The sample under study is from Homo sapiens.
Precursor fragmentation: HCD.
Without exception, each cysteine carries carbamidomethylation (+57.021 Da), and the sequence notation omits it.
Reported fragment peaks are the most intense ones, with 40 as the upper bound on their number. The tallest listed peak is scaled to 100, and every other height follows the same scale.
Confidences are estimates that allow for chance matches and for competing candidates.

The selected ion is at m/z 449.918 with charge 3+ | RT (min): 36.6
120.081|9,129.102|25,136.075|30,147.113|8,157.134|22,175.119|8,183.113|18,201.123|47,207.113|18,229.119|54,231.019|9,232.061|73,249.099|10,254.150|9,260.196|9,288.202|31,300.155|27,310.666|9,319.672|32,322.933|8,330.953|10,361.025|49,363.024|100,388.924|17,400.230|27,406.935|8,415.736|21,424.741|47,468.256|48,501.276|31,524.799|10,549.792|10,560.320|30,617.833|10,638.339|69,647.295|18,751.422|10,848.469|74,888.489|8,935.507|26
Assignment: LDALSPIHTPQR
Probability correct: 0.99
Molecular formula: C59H98N18O18
Calculated mass: 1346.7306 Da
From protein: TOM1-like protein 2 (TOM1L2, Q6ZVM7)
Organism: Homo sapiens
Labelled peaks: 175.119 -> y1, 201.123 -> a2, 229.119 -> b2, 300.155 -> b3, 310.666 -> y5-H2O++, 319.672 -> y5++, 400.230 -> y3, 415.736 -> y7-H2O++, 424.741 -> y7++, 468.256 -> y8++, 501.276 -> y4, 524.799 -> y9++, 560.320 -> y10++, 617.833 -> y11++, 638.339 -> y5, 751.422 -> y6, 848.469 -> y7, 935.507 -> y8